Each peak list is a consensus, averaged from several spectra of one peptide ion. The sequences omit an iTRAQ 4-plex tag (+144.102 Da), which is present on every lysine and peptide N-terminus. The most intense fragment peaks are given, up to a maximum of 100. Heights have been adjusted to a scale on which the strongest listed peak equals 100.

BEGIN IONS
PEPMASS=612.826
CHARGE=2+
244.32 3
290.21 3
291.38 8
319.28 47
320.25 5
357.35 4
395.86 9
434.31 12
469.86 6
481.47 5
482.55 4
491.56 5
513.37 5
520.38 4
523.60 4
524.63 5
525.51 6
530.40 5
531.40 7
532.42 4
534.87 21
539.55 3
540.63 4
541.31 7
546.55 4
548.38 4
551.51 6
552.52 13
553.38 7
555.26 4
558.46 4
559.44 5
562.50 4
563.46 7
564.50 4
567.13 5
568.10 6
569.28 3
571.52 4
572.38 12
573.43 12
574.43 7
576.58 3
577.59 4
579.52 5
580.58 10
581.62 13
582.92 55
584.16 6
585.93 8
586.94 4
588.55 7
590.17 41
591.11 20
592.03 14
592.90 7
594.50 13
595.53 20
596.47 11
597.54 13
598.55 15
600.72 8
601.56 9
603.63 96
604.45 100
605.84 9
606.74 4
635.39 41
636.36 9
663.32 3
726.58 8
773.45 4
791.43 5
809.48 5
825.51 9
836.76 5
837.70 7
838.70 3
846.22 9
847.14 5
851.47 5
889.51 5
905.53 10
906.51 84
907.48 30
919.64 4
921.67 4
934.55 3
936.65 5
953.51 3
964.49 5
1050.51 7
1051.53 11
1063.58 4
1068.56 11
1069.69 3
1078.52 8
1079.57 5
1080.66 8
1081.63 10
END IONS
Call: VIYDRDSGR
ID confidence: 99%
Mods: only the fixed ones | Theoretical neutral mass: 1223.6380 Da | Share of listed intensity explained: 38% | Order taken from the database: S7-G8
Interpreted peaks: y_3 = 319.28, y_4 = 434.31, y_5 = 590.17, b_1 = 244.32, b_2 = 357.35, b_3 = 520.38, b_4 = 635.39, b_5 = 791.43, b_6 = 906.51, b_8 = 1050.51, y_5-H2O = 572.38, y_8-NH3 = 964.49, b_5-H2O = 773.45, b_6-NH3 = 889.51, parent-H2O²⁺ = 603.63, y_5 iso1 = 591.11, b_4 iso1 = 636.36, b_6 iso1 = 907.48

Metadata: The material is from Arabidopsis thaliana. Fragmentation by CID. The fragment scans are low resolution (about ±0.5 m/z).